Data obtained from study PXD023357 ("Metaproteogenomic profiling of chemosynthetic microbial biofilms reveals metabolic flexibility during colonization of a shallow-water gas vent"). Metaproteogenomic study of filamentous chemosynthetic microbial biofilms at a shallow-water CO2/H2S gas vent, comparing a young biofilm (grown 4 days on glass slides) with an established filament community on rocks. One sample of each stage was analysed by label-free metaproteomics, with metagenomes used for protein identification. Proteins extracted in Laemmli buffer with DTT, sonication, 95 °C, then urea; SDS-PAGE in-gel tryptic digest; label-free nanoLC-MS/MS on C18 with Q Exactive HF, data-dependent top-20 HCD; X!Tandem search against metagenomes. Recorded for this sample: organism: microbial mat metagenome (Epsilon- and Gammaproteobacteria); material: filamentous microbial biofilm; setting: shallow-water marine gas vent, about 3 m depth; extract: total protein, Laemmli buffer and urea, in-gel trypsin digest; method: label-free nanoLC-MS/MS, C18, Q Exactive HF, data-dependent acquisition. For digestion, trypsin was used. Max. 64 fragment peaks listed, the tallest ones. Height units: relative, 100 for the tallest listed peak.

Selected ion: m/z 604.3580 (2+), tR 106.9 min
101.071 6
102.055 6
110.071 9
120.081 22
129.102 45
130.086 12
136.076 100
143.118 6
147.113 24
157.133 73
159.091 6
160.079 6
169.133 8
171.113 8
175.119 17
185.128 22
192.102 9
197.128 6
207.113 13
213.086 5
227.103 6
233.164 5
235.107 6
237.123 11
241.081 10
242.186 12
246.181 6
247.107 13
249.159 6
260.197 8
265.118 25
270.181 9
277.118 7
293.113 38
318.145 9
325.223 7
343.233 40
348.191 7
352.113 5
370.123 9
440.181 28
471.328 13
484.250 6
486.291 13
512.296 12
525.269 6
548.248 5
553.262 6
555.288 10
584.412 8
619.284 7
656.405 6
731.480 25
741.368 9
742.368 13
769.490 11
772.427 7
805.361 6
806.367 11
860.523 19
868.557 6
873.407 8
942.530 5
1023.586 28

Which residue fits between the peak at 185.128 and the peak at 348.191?
Gap: 163.063 | Match: tyrosine (Y) | Residue mass: 163.063

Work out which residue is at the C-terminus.
Lysine [K].

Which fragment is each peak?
{"102.055": "E immonium", "120.081": "F immonium", "129.102": "y1-H2O", "130.086": "y1-NH3", "136.076": "Y immonium", "147.113": "y1", "157.133": "a2", "169.133": "int(PV-CO)", "185.128": "b2", "197.128": "int(PV)", "242.186": "int(LK)", "246.181": "y2", "265.118": "int(YE-CO)", "277.118": "int(EF)", "293.113": "int(YE)", "325.223": "y3-H2O", "343.233": "y3", "348.191": "b3", "440.181": "int(YEF)", "471.328": "y4", "512.296": "y8++", "553.262": "int(IYEF)", "584.412": "y5", "731.480": "y6", "860.523": "y7", "1023.586": "y8"}

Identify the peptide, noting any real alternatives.
AIYEFLKPVK
Chance of being right: 0.99

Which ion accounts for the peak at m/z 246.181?
For m/z 246.181, the assignment is y2: the last 2 residues (VK), charge 1+.

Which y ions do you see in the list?
y1, y2, y3, y4, y5, y6, y7 and y8.